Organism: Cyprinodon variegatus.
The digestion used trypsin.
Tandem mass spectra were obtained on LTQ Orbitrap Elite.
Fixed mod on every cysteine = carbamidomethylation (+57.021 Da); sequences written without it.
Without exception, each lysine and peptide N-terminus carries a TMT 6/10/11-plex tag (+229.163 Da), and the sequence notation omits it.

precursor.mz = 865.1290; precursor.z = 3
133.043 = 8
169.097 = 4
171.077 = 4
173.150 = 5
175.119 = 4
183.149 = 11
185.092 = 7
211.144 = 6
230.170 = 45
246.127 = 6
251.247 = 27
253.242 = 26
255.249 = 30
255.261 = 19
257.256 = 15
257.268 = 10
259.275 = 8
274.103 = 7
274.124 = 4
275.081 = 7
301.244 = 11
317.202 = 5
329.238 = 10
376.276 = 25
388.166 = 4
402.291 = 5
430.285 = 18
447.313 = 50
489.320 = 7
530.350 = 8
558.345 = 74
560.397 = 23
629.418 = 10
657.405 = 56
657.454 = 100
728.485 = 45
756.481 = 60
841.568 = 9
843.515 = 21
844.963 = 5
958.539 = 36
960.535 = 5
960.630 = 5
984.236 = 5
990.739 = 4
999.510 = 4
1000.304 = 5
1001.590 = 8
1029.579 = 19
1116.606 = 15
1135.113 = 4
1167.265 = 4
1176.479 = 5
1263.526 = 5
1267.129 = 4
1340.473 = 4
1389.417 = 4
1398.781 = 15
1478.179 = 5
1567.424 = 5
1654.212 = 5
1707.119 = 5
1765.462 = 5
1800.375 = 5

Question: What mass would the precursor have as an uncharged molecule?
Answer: Subtract 1.00728 from the m/z and multiply the result by 3: 2592.365 Da.

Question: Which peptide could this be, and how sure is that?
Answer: SLQVVSN(+0.98)ASCTTNCLAPLAK [99%]

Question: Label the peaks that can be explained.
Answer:
- 133.043: immonium C(cam)
- 169.097: int(AP)
- 183.149: int(PL-CO)
- 211.144: int(PL)
- 230.170: tag ion
- 246.127: int(CL-CO)
- 274.103: int(SN(+0.98)A)
- 274.124: int(CL)
- 275.081: int(NC)
- 317.202: b1
- 376.276: y1
- 388.166: int(NCL)
- 402.291: a2
- 430.285: b2
- 447.313: y2
- 530.350: a3
- 558.345: b3
- 560.397: y3
- 657.454: y4
- 728.485: y5
- 756.481: b5
- 841.568: y6
- 843.515: b6
- 958.539: b7
- 1029.579: b8
- 1116.606: b9

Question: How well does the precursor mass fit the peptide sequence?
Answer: The m/z calculates to 865.1292, so the error is -0.2 ppm.

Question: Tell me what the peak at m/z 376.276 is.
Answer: The ion observed at m/z 376.276 is y1. It represents the last residue (K), charge 1+.

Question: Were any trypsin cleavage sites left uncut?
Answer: None present.

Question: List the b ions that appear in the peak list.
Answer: b1, b2, b3, b5, b6, b7, b8 and b9.